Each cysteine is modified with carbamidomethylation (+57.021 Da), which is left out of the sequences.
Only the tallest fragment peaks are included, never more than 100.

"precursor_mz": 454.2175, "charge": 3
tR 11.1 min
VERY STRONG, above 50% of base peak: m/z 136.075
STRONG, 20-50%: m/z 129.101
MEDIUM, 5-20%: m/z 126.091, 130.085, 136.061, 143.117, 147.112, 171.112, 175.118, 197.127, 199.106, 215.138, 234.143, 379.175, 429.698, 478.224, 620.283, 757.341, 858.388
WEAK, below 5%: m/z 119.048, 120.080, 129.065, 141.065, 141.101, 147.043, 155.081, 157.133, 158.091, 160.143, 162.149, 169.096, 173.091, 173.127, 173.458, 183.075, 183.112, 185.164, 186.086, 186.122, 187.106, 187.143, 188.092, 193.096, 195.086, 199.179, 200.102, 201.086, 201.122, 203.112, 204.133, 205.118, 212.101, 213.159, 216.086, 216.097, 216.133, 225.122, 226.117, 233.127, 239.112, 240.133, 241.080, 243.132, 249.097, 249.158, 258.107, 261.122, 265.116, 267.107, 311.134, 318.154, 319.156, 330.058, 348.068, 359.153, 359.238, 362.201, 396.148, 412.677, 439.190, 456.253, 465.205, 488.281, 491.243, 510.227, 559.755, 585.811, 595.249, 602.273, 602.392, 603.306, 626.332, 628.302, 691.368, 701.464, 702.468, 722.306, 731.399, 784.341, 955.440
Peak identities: 129.101 (y1-H2O), 130.085 (y1-NH3), 136.075 (imm. Y), 147.112 (y1), 171.112 (PT-CO internal), 173.091 (y3-NH3²⁺), 199.106 (PT internal), 215.138 (a2), 216.097 (QS internal), 216.133 (y2-H2O), 225.122 (b2-H2O), 233.127 (YP-CO internal), 234.143 (y2), 239.112 (TH internal), 243.132 (b2), 249.097 (HE-H2O internal), 258.107 (EQ internal), 261.122 (YP internal), 267.107 (HE internal), 362.201 (y3), 379.175 (y6²⁺), 396.148 (HEE internal), 429.698 (y7²⁺), 465.205 (PTHE internal), 478.224 (y8²⁺), 491.243 (y4), 559.755 (y9²⁺), 602.273 (y5-H2O), 620.283 (y5), 722.306 (PTHEEQ internal), 757.341 (y6), 858.388 (y7), 955.440 (y8)
Leading candidate: ELYPTHEEQSK
Confidence: 0.99
Modifications: none; Theoretical neutral mass: 1359.6307 Da; Matched intensity: 60%; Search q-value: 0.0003

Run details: Enzyme used for proteolysis: trypsin. The spectra come from Orbitrap Fusion, and fragmentation was by HCD.